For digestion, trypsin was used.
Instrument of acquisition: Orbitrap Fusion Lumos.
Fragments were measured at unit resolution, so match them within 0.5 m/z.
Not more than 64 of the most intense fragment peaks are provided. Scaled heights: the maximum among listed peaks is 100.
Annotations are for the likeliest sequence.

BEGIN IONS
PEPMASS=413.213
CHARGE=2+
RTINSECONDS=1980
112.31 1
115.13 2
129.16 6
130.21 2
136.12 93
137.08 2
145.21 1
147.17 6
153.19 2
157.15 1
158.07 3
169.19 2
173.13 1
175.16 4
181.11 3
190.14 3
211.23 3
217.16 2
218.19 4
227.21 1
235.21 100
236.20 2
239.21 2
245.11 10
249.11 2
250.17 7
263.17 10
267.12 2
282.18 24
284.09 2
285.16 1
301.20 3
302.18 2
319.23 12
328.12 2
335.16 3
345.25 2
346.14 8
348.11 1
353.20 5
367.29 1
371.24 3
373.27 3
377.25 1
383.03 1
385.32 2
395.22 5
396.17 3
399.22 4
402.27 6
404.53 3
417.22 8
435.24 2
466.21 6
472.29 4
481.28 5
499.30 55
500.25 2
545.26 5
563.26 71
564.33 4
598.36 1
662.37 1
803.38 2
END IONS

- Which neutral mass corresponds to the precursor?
  824.411 Da [(m/z − 1.00728) × 2].

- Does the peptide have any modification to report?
  Modified: yes (oxidation on M4).

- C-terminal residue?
  K, lysine.

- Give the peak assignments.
  147.17 y1
218.19 y2
319.23 y3
466.21 y4
563.26 y5
282.18 y5++
263.17 b2
129.16 y1-H2O
301.20 y3-H2O
545.26 y5-H2O
245.11 b2-H2O
235.21 a2
564.33 y5 M+1

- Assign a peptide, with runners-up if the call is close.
  YVPM(+15.99)TAK
Confidence: confident, 99%
Other contenders: none in contention

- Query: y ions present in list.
  y1, y2, y3, y4 and y5.

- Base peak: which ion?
  m/z 235.21: a2, the first 2 residues (YV), charge 1+, minus CO.

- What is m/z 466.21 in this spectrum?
  The peak at m/z 466.21 comes from y4, that is, the last 4 residues (MTAK), charge 1+.

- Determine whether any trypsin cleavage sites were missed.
  Zero.